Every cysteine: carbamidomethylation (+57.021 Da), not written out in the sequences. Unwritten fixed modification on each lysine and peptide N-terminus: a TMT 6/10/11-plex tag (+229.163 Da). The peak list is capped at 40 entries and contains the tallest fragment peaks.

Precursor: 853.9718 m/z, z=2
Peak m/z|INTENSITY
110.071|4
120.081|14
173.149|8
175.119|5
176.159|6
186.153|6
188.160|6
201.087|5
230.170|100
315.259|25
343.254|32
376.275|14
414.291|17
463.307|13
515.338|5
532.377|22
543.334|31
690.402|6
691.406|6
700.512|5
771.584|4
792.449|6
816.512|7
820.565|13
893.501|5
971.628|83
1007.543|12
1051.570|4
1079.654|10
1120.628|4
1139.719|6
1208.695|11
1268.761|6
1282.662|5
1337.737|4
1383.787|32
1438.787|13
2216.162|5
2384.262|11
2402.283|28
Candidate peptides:
1. IKVGDPAEDFGT	0.99
Calculated monoisotopic mass: 1705.9292 Da
Precursor error: -0.1 ppm
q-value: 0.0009
Species: Homo sapiens
Measured neutral mass: 1705.929 Da
Termini: one end was not made by the enzyme
Fragment matches:
343.254: b1
700.512: b2
971.628: b5
1139.719: b7
1268.761: b8
1383.787: b9
315.259: a1
771.584: a3
120.081: imm. F
230.170: cleaved tag

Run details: Biological source: Homo sapiens. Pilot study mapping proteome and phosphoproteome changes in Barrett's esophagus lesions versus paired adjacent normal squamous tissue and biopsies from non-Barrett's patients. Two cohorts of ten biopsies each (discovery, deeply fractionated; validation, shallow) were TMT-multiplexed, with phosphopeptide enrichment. Recorded for this sample: material: esophageal biopsy; multiplexed: Barrett's esophagus, paired adjacent normal and non-Barrett's control biopsies. Proteolysis: trypsin. Data acquired on Q Exactive HF-X. Fragment m/z values are singly charged equivalents where a charge could be assigned, and as recorded otherwise.